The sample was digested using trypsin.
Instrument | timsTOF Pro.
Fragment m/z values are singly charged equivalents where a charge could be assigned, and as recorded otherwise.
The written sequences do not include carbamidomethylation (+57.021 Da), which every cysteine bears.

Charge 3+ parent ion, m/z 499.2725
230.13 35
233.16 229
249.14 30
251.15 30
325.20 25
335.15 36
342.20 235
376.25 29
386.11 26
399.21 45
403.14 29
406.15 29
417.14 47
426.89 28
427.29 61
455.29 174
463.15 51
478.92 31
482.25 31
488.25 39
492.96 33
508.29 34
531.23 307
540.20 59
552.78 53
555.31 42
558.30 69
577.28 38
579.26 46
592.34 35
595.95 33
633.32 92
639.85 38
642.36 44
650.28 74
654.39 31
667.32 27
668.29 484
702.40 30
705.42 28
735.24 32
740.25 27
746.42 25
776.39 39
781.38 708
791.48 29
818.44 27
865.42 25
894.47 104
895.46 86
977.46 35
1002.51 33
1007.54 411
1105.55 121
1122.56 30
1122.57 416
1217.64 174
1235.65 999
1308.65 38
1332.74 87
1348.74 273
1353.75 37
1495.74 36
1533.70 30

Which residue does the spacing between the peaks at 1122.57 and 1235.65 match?
Peak-to-peak difference 113.08; matches leucine or isoleucine (L/I), residue mass 113.08.

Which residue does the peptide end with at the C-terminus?
Lysine, written K.

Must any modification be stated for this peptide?
No modifications to list.

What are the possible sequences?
{"FIIDLLLHCHSK": "99%"}

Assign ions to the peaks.
233.16 -> a2, 251.15 -> LH internal, 342.20 -> IID internal, 455.29 -> IIDL internal, 531.23 -> y4, 552.78 -> y9-H2O++, 650.28 -> y5-H2O, 668.29 -> y5, 781.38 -> y6, 894.47 -> y7, 1007.54 -> y8, 1105.55 -> y9-NH3, 1122.57 -> y9, 1217.64 -> y10-H2O, 1235.65 -> y10, 1348.74 -> y11

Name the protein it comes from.
Ubiquitin carboxyl-terminal hydrolase 9X (Usp9x, P70398), residues 1315 to 1326.